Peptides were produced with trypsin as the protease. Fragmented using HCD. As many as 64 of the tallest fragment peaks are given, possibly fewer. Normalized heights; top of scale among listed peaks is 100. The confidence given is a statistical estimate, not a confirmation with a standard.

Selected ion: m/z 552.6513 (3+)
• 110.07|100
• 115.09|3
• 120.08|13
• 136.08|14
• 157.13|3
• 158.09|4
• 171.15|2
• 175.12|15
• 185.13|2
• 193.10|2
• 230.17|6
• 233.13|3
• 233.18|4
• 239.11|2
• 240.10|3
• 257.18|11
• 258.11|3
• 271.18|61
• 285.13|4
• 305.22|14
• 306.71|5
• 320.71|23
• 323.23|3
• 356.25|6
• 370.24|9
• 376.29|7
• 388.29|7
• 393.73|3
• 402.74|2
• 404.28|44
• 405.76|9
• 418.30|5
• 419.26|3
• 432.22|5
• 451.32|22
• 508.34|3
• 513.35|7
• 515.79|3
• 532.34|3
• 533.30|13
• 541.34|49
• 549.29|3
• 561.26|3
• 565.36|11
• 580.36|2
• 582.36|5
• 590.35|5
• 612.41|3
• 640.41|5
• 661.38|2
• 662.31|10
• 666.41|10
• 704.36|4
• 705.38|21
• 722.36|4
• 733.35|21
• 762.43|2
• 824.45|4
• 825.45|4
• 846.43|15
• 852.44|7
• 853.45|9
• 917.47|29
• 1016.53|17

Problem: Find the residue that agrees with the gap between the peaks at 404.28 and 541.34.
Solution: The match is histidine (H): gap 137.06, residue mass 137.06.

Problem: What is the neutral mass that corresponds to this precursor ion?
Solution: Taking the proton mass 1.00728 off the m/z and then multiplying by 3 gives 1654.932 Da.

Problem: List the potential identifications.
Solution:
* (tmtpro)-VHVVALATEQER (0.99)

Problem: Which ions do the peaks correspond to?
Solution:
  110.07 imm(H)
  271.18 b2²⁺
  541.34 b2
  404.28 b1
  917.47 y8
  320.71 b3²⁺
  733.35 y6
  1016.53 y9
  846.43 y7
  175.12 y1
  305.22 intact tag
  662.31 y5
  405.76 b5²⁺
  370.24 b4²⁺
  513.35 a2
  376.29 a1
  432.22 y3
  640.41 b3
  158.09 y1-NH3
  157.13 internal AL-CO
  561.26 y4
  240.10 internal EQ-H2O
  258.11 internal EQ
  612.41 a3
  185.13 internal AL

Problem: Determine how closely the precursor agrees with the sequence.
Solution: The calculated m/z is 552.6515, so the error is -0.4 ppm.

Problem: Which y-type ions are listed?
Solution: y1, y3, y4, y5, y6, y7, y8 and y9.